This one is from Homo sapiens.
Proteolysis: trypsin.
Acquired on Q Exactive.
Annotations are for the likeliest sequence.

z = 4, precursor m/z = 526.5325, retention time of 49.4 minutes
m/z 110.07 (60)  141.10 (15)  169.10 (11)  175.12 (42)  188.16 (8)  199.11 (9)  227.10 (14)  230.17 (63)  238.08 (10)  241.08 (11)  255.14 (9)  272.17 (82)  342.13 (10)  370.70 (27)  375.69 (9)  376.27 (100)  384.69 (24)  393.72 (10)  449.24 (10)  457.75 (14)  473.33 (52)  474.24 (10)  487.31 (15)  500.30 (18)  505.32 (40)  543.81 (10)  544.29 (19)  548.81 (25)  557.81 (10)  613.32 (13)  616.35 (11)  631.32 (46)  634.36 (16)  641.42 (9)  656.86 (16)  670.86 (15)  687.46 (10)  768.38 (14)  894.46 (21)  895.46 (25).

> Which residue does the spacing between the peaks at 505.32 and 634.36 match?
The observed gap, 129.04, agrees with the residue mass of glutamate (E), 129.04.

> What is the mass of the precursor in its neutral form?
In daltons, 2102.101, from (m/z − 1.00728) × 4.

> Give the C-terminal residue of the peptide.
K, that is, lysine.

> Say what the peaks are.
376.27	y1
505.32	y2
634.36	y3
393.72	b4++
457.75	b5++
557.81	b7++
670.86	b9++
487.31	y2-H2O
616.35	y3-H2O
449.24	b5-NH3++
548.81	b7-H2O++
230.17	tag ion

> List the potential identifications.
(tmt)-RRDEQLSPEEEEK(tmt) (confident)

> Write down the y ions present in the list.
y1, y2 and y3.

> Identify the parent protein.
Fos-related antigen 2 (FOSL2, P15408), residues 114 to 126.

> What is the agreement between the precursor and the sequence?
Expected m/z 526.5325; deviation 0.0 ppm.

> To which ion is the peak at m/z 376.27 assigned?
Ion y1 is the peak at m/z 376.27: the last residue (K), charge 1+.